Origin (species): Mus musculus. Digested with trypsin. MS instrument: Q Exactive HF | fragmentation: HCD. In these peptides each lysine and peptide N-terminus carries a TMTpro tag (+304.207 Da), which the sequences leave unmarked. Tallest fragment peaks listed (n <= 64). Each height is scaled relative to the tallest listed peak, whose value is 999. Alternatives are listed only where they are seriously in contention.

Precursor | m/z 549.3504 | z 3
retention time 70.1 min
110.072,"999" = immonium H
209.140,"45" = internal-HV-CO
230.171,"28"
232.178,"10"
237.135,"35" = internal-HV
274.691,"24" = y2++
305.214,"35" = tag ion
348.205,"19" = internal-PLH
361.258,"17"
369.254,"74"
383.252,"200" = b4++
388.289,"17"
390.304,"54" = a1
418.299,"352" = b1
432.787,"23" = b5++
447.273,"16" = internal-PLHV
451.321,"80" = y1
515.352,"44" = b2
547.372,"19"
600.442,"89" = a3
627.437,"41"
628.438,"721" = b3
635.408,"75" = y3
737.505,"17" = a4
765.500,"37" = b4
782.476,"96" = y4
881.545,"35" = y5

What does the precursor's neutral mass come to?
1645.029 Da, where the mass equals 3 times (m/z − 1.00728).

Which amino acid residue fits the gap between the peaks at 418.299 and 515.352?
The peaks are 97.053 apart, matching proline (P) with residue mass 97.053.

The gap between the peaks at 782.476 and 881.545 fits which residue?
Subtraction gives 99.069, which matches the residue mass of valine (V) (99.068).

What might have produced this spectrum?
IPLHVFSPK
Estimated probability: 99%

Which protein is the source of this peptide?
Isoform 2 of PDZ and LIM domain protein 5 (Pdlim5, Q8CI51-2), residues 310 to 318; number of other genes with the same peptide: 2.

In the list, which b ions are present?
b1, b2, b3, b4 and b5.